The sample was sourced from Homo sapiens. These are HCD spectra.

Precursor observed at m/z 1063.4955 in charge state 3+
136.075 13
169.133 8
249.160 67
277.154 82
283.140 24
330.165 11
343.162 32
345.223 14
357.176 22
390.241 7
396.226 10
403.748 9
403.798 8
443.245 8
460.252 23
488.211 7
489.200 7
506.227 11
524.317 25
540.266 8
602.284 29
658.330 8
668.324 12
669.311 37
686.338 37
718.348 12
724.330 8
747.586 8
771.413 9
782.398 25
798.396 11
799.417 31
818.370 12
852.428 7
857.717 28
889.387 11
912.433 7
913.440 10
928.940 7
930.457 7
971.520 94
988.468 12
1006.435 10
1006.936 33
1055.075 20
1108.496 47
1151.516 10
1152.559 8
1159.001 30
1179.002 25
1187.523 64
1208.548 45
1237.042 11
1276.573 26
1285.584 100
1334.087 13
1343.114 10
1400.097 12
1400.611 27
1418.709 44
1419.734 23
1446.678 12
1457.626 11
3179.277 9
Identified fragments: immonium Y 136.075, a2 249.160, b2 277.154, int. IDN 343.162, y3 345.223, b3 390.241, y4 460.252, int. YIDN 506.227, b5-NH3 602.284, b7-NH3 798.396, y7 818.370, y16^2+ 889.387, y9 988.468, y18^2+ 1006.435, y20^2+ 1108.496, y10 1151.516, y21^2+ 1159.001, y22-NH3^2+ 1179.002, y22^2+ 1187.523, y11 1208.548, y23^2+ 1237.042, y24-H2O^2+ 1276.573, y24^2+ 1285.584, y25-NH3^2+ 1334.087, y26^2+ 1400.097, y26^2+ isotope 1400.611, y13 1446.678
Best match: LYIDNPVGTGFSFTDDTHGYAVNEDDVAR (prob. 90%)
Calculated mass: 3187.4371 Da | Precursor error: +8.7 ppm | Bonds covered: 16 of 28 | Organism: Homo sapiens | Observed mass: 3187.465 Da | Order not shown by the fragments: L1-Y2, D4-N5, G10-F11, S12-F13, T14-D16, T17-H18, A21-V22, N23-D25, V27-R29